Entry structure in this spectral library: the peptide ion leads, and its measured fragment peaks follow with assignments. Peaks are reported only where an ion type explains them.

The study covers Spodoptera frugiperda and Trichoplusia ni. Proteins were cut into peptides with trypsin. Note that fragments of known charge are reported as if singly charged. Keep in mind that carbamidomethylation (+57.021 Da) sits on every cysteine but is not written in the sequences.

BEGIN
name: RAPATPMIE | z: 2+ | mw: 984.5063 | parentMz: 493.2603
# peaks
> 130.050(33) <y1-H2O>
> 148.061(150) <y1>
> 201.106(28) <internal PM-CO>
> 229.101(52) <internal PM>
> 240.140(14) <b5-H2O++>
> 261.145(165) <y2>
> 342.186(16) <internal PMI>
> 363.189(21) <b7++>
> 396.237(19) <b4>
> 469.289(44) <a5>
> 479.272(185) <b5-H2O>
> 489.238(48) <y4>
> 497.284(331) <b5>
> 576.326(199) <b6-H2O>
> 594.336(78) <b6>
> 697.382(342) <a7>
> 708.348(13) <b7-NH3>
> 725.377(999) <b7>
> 810.468(199) <a8>
> 838.459(153) <b8>
END
Est. probability: 99%

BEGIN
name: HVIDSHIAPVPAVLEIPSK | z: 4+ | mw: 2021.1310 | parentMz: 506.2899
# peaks
> 129.103(35) <y1-H2O>
> 141.102(40) <internal AP-CO>
> 147.113(47) <y1>
> 169.097(115) <internal AP>
> 169.133(78) <internal PV-CO>
> 197.129(21) <internal PV>
> 209.139(21) <a2>
> 215.138(22) <internal LE-CO>
> 234.145(105) <y2>
> 237.135(46) <b2>
> 243.134(83) <internal LE>
> 268.166(42) <internal APV>
> 313.188(27) <y3-H2O>
> 331.199(675) <y3>
> 343.710(29) <y6++>
> 444.283(153) <y4>
> 477.289(47) <y9++>
> 573.323(213) <y5>
> 583.823(46) <b11++>
> 686.411(293) <y6>
> 689.338(198) <b6>
> 785.475(88) <y7>
> 802.425(223) <b7>
> 856.517(33) <y8>
> 873.458(883) <b8>
> 970.513(204) <b9>
> 1041.584(165) <a10>
> 1069.580(999) <b10>
> 1237.671(480) <b12>
END
Est. probability: 99%